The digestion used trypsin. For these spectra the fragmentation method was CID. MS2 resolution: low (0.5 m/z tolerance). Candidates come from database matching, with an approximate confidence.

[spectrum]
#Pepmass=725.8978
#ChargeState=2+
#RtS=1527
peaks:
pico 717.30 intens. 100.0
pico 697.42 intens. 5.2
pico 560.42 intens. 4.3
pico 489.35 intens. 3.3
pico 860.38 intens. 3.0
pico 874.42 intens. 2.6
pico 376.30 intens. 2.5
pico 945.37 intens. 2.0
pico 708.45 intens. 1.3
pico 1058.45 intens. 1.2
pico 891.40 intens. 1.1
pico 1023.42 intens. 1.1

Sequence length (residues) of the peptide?
10 residues long.

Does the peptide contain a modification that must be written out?
Yes, modified as follows: a TMT 6/10/11-plex tag on K10.

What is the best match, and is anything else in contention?
#1 QGLEYYHALK[TMT6plex] - 0.99

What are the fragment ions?
mz,ion
376.30,y(1)
489.35,y(2)
560.42,y(3)
697.42,y(4)
717.30,parent-H2O++
860.38,y(5)
874.42,b(7)-NH3
891.40,b(7)
945.37,b(8)-NH3
1058.45,b(9)-NH3